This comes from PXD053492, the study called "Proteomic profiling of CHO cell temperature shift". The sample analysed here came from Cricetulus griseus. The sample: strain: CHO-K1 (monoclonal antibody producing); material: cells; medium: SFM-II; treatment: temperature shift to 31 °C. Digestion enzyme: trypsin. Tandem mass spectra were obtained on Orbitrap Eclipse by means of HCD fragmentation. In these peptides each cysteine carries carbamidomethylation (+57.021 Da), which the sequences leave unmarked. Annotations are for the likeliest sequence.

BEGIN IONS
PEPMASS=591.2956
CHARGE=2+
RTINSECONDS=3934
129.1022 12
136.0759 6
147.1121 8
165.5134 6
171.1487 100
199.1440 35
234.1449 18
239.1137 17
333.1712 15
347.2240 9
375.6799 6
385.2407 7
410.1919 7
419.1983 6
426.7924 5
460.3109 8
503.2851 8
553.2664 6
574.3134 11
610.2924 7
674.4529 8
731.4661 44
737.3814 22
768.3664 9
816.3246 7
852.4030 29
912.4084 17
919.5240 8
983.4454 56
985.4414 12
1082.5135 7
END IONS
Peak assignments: 147.1121 is y(1) +K, 503.2851 is y(4) +NLE, 574.3134 is y(5) +A, 737.3814 is y(6) +Y, 852.4030 is y(7) +D, 983.4454 is y(8) +M, 1082.5135 is y(9) +V, 199.1440 is b(2) +VV, 129.1022 is y(1)-H2O, 171.1487 is a(2), 136.0759 is immonium Y
Proposed peptides: {"VVMDYANLEK": "near certain"}
Modified residues: none
Molecular formula: C52H84N12O17S
Precursor mass error: -2.7 ppm
Precursor neutral mass: 1180.577 Da